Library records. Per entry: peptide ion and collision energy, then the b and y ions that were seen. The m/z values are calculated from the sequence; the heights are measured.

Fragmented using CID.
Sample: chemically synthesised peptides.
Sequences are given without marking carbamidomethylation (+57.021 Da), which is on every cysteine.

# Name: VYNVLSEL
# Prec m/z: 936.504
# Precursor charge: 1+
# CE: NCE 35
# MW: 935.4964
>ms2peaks
(348.177 | 1) [y3], (377.182 | 16) [b3], (461.261 | 4) [y4], (476.250 | 23) [b4], (560.329 | 10) [y5], (589.334 | 58) [b5], (674.372 | 78) [y6], (676.366 | 23) [b6], (805.409 | 100) [b7], (837.435 | 2) [y7]
END

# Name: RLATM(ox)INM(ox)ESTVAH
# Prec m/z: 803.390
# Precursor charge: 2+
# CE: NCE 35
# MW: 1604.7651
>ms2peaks
(514.262 | 18) [y5], (546.762 | 18) [b9++], (643.305 | 27) [y6], (702.397 | 18) [b6], (725.855 | 18) [b13++], (1092.518 | 18) [b9], (1280.597 | 9) [b11], (1379.666 | 64) [b12], (1450.703 | 100) [b13]
END

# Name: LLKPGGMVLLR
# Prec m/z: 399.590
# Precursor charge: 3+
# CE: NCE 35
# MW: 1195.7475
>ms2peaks
(175.119 | 5) [y1], (201.147 | 3) [y3++], (227.175 | 9) [b2], (250.681 | 5) [y4++], (288.203 | 8) [y2], (349.207 | 6) [b7++], (421.749 | 5) [y8++], (455.283 | 2) [b9++], (485.797 | 100) [y9++], (500.355 | 10) [y4],
(542.339 | 46) [y10++], (566.366 | 1) [b6], (697.407 | 8) [b7], (796.475 | 2) [b8], (842.492 | 3) [y8]
END

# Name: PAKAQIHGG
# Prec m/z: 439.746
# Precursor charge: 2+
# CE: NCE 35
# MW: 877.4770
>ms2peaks
(169.097 | 6) [b2], (270.120 | 9) [y3], (297.192 | 7) [b3], (355.701 | 14) [y7++], (368.229 | 4) [b4], (373.719 | 52) [b7++], (383.204 | 100) [y4], (391.219 | 6) [y8++], (402.230 | 9) [b8++], (496.288 | 2) [b5],
(511.262 | 3) [y5], (582.299 | 18) [y6], (609.372 | 11) [b6], (710.394 | 13) [y7], (746.431 | 1) [b7], (781.432 | 4) [y8]
END

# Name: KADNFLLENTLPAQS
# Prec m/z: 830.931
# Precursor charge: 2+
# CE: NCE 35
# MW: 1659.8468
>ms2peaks
(315.166 | 4) [b3], (576.278 | 14) [b5], (616.330 | 43) [y6], (689.362 | 64) [b6], (714.380 | 18) [b13++], (730.373 | 39) [y7], (778.409 | 4) [b14++], (802.446 | 100) [b7], (859.416 | 50) [y8], (931.488 | 71) [b8],
(972.500 | 50) [y9], (1045.531 | 54) [b9], (1085.584 | 14) [y10], (1232.652 | 7) [y11]
END

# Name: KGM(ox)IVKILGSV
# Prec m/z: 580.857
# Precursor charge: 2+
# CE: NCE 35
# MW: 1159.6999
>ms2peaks
(186.124 | 4) [b2], (205.118 | 21) [y2], (262.140 | 13) [y3], (333.159 | 11) [b3], (337.207 | 4) [b6++], (358.239 | 4) [y7++], (375.224 | 26) [y4], (393.749 | 17) [b7++], (414.781 | 4) [y8++], (446.243 | 36) [b4],
(450.291 | 42) [b8++], (478.802 | 25) [b9++], (488.308 | 40) [y5], (516.810 | 23) [y10++], (522.318 | 51) [b10++], (545.312 | 100) [b5], (616.403 | 53) [y6], (673.407 | 38) [b6], (715.471 | 45) [y7], (786.491 | 58) [b7],
(828.555 | 40) [y8], (899.575 | 51) [b8], (956.596 | 13) [b9], (975.591 | 30) [y9], (1032.612 | 89) [y10], (1043.628 | 6) [b10]
END

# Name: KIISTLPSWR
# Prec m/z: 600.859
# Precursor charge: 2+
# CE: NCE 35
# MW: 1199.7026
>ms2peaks
(175.119 | 1) [y1], (242.186 | 7) [b2], (272.179 | 1) [b5++], (355.270 | 10) [b3], (442.302 | 4) [b4], (448.230 | 2) [y3], (480.269 | 1) [y8++], (536.811 | 1) [y9++], (543.350 | 8) [b5], (545.283 | 69) [y4],
(656.434 | 25) [b6], (658.367 | 23) [y5], (753.487 | 1) [b7], (759.415 | 24) [y6], (840.519 | 1) [b8], (846.447 | 70) [y7], (959.531 | 100) [y8], (1026.598 | 2) [b9], (1072.615 | 39) [y9]
END

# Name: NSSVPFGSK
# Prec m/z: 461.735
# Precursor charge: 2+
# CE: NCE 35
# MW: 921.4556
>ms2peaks
(202.082 | 42) [b2], (289.114 | 4) [b3], (388.183 | 17) [b4], (404.714 | 12) [y8++], (535.287 | 92) [y5], (634.356 | 33) [y6], (721.388 | 100) [y7], (808.420 | 4) [y8]
END

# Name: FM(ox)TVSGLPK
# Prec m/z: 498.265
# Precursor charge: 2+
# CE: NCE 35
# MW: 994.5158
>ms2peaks
(244.166 | 21) [y2], (295.111 | 24) [b2], (357.250 | 2) [y3], (396.159 | 8) [b3], (414.271 | 5) [y4], (600.372 | 16) [y6], (701.419 | 100) [y7], (752.365 | 7) [b7], (848.455 | 3) [y8], (849.417 | 2) [b8]
END

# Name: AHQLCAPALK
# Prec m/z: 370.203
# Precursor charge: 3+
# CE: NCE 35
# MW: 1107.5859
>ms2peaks
(147.113 | 2) [y1], (209.103 | 1) [b2], (214.647 | 32) [y4++], (225.627 | 1) [b4++], (250.166 | 5) [y5++], (260.197 | 4) [y2], (305.642 | 37) [b5++], (330.181 | 9) [y6++], (331.234 | 3) [y3], (337.162 | 3) [b3],
(341.160 | 100) [b6++], (386.723 | 2) [y7++], (425.205 | 2) [b8++], (428.287 | 96) [y4], (450.246 | 8) [b4], (481.747 | 5) [b9++], (499.324 | 37) [y5], (519.282 | 2) [y9++], (610.277 | 6) [b5], (659.354 | 5) [y6],
(681.314 | 11) [b6]
END

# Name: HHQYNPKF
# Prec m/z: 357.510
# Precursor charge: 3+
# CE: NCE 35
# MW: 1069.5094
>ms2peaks
(138.066 | 1) [b2++], (166.086 | 38) [y1], (196.121 | 5) [y3++], (202.095 | 13) [b3++], (253.142 | 2) [y4++], (275.125 | 49) [b2], (283.627 | 35) [b4++], (294.181 | 9) [y2], (334.674 | 9) [y5++], (340.649 | 100) [b5++],
(389.175 | 36) [b6++], (391.234 | 82) [y3], (398.703 | 21) [y6++], (403.184 | 17) [b3], (453.222 | 31) [b7++], (467.233 | 1) [y7++], (505.277 | 35) [y4], (566.247 | 10) [b4], (668.340 | 7) [y5], (680.290 | 27) [b5]
END

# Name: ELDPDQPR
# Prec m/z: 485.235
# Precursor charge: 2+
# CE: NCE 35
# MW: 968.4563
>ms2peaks
(175.119 | 2) [y1], (243.134 | 7) [b2], (272.172 | 100) [y2], (306.659 | 74) [y5++], (358.161 | 6) [b3], (364.172 | 21) [y6++], (400.230 | 8) [y3], (515.257 | 4) [y4], (570.241 | 2) [b5], (612.310 | 34) [y5],
(698.299 | 3) [b6], (727.337 | 22) [y6]
END

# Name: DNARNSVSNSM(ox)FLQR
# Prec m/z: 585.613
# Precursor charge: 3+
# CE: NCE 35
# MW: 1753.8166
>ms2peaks
(175.119 | 17) [y1], (230.077 | 6) [b2], (303.178 | 61) [y2], (329.649 | 6) [b6++], (355.686 | 6) [y5++], (379.183 | 56) [b7++], (399.202 | 28) [y6++], (416.262 | 39) [y3], (422.699 | 22) [b8++], (456.224 | 56) [y7++],
(457.215 | 11) [b4], (479.720 | 17) [b9++], (499.740 | 100) [y8++], (523.237 | 61) [b10++], (549.274 | 17) [y9++], (563.330 | 100) [y4], (571.258 | 56) [b5], (596.754 | 22) [b11++], (649.812 | 11) [y11++], (658.290 | 17) [b6],
(670.288 | 39) [b12++], (710.365 | 50) [y5], (726.830 | 89) [b13++], (727.862 | 39) [y12++], (757.359 | 100) [b7], (763.381 | 33) [y13++], (790.860 | 100) [b14++], (797.397 | 39) [y6], (844.391 | 17) [b8], (911.440 | 22) [y7],
(958.434 | 17) [b9], (998.472 | 44) [y8]
END